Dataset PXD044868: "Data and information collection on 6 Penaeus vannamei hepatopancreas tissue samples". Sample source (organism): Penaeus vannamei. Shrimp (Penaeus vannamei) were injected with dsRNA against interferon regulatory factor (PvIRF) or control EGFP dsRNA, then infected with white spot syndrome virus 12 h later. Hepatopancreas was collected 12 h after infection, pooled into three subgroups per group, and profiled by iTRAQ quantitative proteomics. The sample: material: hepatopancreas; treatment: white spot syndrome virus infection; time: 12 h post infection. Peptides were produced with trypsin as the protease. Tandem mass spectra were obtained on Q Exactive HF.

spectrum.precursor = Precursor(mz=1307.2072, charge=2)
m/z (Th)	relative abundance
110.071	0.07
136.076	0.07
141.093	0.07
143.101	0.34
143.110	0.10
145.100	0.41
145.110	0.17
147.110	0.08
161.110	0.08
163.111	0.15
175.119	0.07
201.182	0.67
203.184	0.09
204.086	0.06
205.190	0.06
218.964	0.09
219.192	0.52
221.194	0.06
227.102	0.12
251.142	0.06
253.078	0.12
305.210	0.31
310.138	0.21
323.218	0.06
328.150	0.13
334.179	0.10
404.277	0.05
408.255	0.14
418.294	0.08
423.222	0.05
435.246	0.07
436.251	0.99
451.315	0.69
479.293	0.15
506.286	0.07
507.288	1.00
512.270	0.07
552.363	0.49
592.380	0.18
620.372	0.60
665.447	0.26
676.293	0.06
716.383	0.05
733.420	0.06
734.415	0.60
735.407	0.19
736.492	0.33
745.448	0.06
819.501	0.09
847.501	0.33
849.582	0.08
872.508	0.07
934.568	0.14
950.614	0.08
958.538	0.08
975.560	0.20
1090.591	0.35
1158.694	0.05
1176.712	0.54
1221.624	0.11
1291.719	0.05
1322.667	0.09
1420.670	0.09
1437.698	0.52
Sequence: (itraq8)-MAINLQDMTDPETIALTK(itraq8), probability 99%
Modified residues: an iTRAQ 8-plex tag on the N-terminus and an iTRAQ 8-plex tag on K18 | Chemical formula: C99[13C]14H193N27[15N]2O36S2 | Calculated monoisotopic mass: 2612.4015 Da | Error: -0.6 ppm | Measured neutral mass: 2612.400 Da | Specificity: one end was not made by the enzyme
Fragment ions: 227.10 = internal-PE | 305.21 = whole tag | 310.14 = internal-PET-H2O | 328.15 = internal-PET | 408.26 = a1 | 436.25 = b1 | 451.32 = y1 | 479.29 = a2 | 507.29 = b2 | 512.27 = internal-PETIA | 552.36 = y2 | 592.38 = a3 | 620.37 = b3 | 665.45 = y3 | 734.42 = b4 | 736.49 = y4 | 819.50 = a5 | 847.50 = b5 | 950.61 = y6 | 958.54 = b6-NH3 | 975.56 = b6 | 1090.59 = b7 | 1158.69 = y8-H2O | 1176.71 = y8 | 1221.62 = b8 | 1322.67 = b9 | 1420.67 = b10-NH3 | 1437.70 = b10